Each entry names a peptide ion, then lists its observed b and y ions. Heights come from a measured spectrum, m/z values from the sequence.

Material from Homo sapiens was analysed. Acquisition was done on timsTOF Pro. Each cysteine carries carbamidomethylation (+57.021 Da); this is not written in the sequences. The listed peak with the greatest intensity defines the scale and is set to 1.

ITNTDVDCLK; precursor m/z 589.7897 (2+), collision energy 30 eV
260.197 0.31 "y2"
329.182 0.29 "b3"
420.228 0.21 "y3"
535.254 0.21 "y4"
545.257 0.39 "b5"
634.323 0.24 "y5"
644.325 0.28 "b6"
749.350 0.25 "y6"
759.352 0.21 "b7"
850.398 0.24 "y7"
919.383 0.13 "b8"
964.440 1.00 "y8"
1065.488 0.33 "y9"

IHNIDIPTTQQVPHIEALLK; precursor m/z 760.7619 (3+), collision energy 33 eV
251.150 0.44 "b2"
260.197 0.46 "y2"
365.193 0.44 "b3"
412.255 0.47 "y7(2+)"
444.318 0.51 "y4"
452.748 0.73 "b8(2+)"
460.782 0.45 "y8(2+)"
478.277 0.49 "b4"
567.301 0.46 "b10(2+)"
573.361 0.82 "y5"
574.345 1.00 "y10(2+)"
593.304 0.32 "b5"
631.330 0.37 "b11(2+)"
638.375 0.70 "y11(2+)"
680.865 0.66 "b12(2+)"
686.445 0.34 "y6"
706.388 0.74 "b6"
787.949 0.31 "y14(2+)"
823.504 0.27 "y7"
844.491 0.63 "y15(2+)"
902.004 0.73 "y16(2+)"
904.489 0.66 "b8"
918.984 0.57 "b16(2+)"
920.556 0.57 "y8"
954.502 0.44 "b17(2+)"
958.546 0.29 "y17(2+)"
1005.536 0.36 "b9"
1011.044 0.80 "b18(2+)"
1015.568 0.59 "y18(2+)"
1019.625 0.17 "y9"
1067.586 0.59 "b19(2+)"
1133.595 0.20 "b10"
1147.683 0.27 "y10"

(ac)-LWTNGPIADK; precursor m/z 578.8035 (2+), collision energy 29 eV
333.177 0.26 "y3"
342.181 0.62 "b2"
443.229 1.00 "b3"
543.314 0.48 "y5"
711.346 0.33 "b6"
824.430 0.54 "b7"

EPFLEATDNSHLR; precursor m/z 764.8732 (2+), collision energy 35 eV
374.171 0.18 "b3"
425.262 0.62 "y3"
487.255 0.20 "b4"
512.294 0.62 "y4"
626.337 1.00 "y5"
687.335 0.50 "b6"
741.364 0.70 "y6"
842.411 0.76 "y7"
913.449 0.57 "y8"
1042.491 0.34 "y9"

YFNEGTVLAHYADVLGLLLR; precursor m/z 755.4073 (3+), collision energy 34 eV
311.139 0.55 "b2"
401.287 0.39 "y3"
514.371 0.34 "y4"
571.393 0.43 "y5"
684.477 0.43 "y6"
727.430 1.00 "y13(2+)"
855.999 0.49 "y16(2+)"
920.520 0.41 "y17(2+)"
969.609 0.22 "y9"
977.541 0.38 "y18(2+)"
1051.076 0.44 "y19(2+)"

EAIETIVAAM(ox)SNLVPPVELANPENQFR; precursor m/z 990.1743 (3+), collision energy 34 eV
395.696 0.79 "y6(2+)"
443.214 0.26 "b4"
564.289 0.58 "y4"
755.886 1.00 "y13(2+)"
756.414 0.34 "b7"
790.384 0.34 "y6"
827.451 0.15 "b8"
904.427 0.33 "y7"
962.500 0.23 "y17(2+)"
1045.523 0.22 "b10"
1217.591 0.26 "y10"
1458.751 0.06 "b14"

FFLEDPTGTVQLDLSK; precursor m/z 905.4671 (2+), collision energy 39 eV
295.144 0.95 "b2"
347.229 1.00 "y3"
652.298 0.99 "b5"
703.398 0.47 "y6"
802.467 0.70 "y7"
1061.584 0.61 "y10"
1158.636 0.62 "y11"
1273.663 0.55 "y12"
1402.706 0.69 "y13"
1515.790 0.50 "y14"

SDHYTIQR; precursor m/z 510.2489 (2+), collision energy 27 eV
303.178 0.34 "y2"
340.125 0.54 "b3"
416.262 0.34 "y3"
503.188 0.53 "b4"
517.309 0.47 "y4"
604.236 0.38 "b5"
680.373 1.00 "y5"
817.432 0.16 "y6"
845.379 0.09 "b7"

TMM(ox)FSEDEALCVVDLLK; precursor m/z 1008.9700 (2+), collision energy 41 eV
260.197 0.52 "y2"
380.131 0.86 "b3"
488.308 0.45 "y4"
527.199 1.00 "b4"
587.376 0.47 "y5"
614.231 0.34 "b5"
686.445 0.97 "y6"
743.274 0.44 "b6"
846.475 0.78 "y7"
858.301 0.75 "b7"
959.559 0.79 "y8"
987.343 0.47 "b8"
1030.597 0.30 "y9"
1159.639 0.65 "y10"
1274.666 0.64 "y11"
1403.709 0.19 "y12"
1490.741 0.31 "y13"

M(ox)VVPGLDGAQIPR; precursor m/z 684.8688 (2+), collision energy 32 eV
247.111 0.44 "b2"
272.172 0.27 "y2"
346.180 1.00 "b3"
385.256 0.26 "y3"
500.254 0.19 "b5"
513.314 0.18 "y4"
584.352 0.22 "y5"
613.338 0.28 "b6"
641.373 0.50 "y6"
728.365 0.14 "b7"
756.400 0.55 "y7"
785.386 0.18 "b8"
869.484 0.29 "y8"
926.505 0.12 "y9"
1023.558 0.85 "y10"
1097.566 0.11 "b11"
1122.627 0.38 "y11"

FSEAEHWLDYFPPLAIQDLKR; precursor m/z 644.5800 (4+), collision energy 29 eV
303.214 0.48 "y2"
416.298 0.50 "y3"
422.256 0.19 "y7(2+)"
444.188 0.31 "b7(2+)"
527.324 0.53 "y9(2+)"
531.325 0.37 "y4"
558.243 0.52 "b9(2+)"
564.230 0.42 "b5"
575.851 1.00 "y10(2+)"
639.775 0.47 "b10(2+)"
649.385 0.82 "y11(2+)"
659.383 0.13 "y5"
701.289 0.34 "b6"
713.309 0.79 "b11(2+)"
730.917 0.45 "y12(2+)"
761.836 0.35 "b12(2+)"
772.468 0.59 "y6"
788.430 0.49 "y13(2+)"
843.505 0.47 "y7"
844.972 0.41 "y14(2+)"
887.368 0.48 "b7"
938.012 0.44 "y15(2+)"
956.589 0.37 "y8"
1053.641 0.66 "y9"
1115.479 0.28 "b9"
1150.694 0.12 "y10"
1278.543 0.61 "b10"
1425.611 0.22 "b11"

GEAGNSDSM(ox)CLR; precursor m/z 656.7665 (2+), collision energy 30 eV
258.108 0.97 "b3"
448.234 0.73 "y3"
595.269 0.81 "y4"
631.232 0.72 "b7"
682.301 0.67 "y5"
797.328 0.83 "y6"
884.360 0.97 "y7"
1055.424 1.00 "y9"
1126.462 0.33 "y10"